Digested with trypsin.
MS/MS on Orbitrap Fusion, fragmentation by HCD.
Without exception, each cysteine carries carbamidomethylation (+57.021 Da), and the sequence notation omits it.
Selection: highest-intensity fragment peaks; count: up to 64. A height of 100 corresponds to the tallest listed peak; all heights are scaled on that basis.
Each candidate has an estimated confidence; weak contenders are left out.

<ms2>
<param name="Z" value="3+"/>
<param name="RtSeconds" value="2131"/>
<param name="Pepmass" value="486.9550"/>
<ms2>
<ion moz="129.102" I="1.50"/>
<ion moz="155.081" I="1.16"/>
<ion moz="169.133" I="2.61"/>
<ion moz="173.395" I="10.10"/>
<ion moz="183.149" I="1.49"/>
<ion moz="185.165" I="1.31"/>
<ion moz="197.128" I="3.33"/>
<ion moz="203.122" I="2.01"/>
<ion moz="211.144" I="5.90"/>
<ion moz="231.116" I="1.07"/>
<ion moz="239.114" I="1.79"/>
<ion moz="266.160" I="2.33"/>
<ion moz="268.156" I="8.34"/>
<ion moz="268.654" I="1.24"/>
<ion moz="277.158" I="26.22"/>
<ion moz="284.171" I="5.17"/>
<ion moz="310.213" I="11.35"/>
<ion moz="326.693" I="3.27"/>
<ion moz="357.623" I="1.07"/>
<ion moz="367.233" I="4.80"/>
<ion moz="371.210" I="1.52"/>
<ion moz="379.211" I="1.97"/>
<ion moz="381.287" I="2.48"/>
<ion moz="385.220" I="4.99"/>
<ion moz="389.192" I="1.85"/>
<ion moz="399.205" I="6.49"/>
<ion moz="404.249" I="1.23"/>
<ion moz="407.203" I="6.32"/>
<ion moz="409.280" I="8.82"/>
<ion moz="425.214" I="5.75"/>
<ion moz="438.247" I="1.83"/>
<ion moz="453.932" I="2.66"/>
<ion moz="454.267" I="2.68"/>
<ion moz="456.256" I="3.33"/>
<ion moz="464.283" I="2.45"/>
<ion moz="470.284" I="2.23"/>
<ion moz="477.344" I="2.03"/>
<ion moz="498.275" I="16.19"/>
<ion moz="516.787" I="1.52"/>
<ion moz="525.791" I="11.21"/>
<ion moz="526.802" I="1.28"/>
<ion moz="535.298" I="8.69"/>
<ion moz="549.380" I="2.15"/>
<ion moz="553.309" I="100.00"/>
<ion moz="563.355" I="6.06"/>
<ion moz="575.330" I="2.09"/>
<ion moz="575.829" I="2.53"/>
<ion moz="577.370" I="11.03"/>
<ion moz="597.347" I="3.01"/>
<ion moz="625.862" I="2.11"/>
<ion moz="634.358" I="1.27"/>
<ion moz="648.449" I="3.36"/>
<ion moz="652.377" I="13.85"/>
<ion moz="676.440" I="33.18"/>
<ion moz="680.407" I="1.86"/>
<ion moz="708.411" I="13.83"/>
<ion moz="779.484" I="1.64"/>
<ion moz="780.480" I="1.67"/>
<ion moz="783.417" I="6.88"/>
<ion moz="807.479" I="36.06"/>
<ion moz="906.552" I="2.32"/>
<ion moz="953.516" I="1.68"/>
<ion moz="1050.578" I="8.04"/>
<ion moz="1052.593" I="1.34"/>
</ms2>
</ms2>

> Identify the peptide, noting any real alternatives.
VPIVPGLMVPATHK
Conf.: near certain

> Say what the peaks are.
ion	m/z
y5	553.31
b8	807.48
b7	676.44
y5^2+	277.16
internal-PGLMV	498.28
y6	652.38
b3	310.21
y10^2+	525.79
internal-PIVPGL	577.37
b4	409.28
y5-18	535.30
y5-18^2+	268.16
y10	1050.58
y7	783.42
internal-PGLM	399.21
internal-PATH	407.20
b6	563.36
internal-PI	211.14
y2	284.17
y3	385.22
internal-IVPG	367.23
b2	197.13
y4	456.26
y6^2+	326.69
y13^3+ 13C	454.27
y13^3+	453.93
a2	169.13
y11^2+ 13C	575.83
a4	381.29
y2-18	266.16
b9	906.55
y11^2+	575.33
internal-MV-28	203.12
y4-18	438.25
internal-TH	239.11
y9	953.52
a8	779.48
y10-18^2+	516.79
y1-18	129.10
internal-PI-28	183.15
internal-PG	155.08
internal-MV	231.12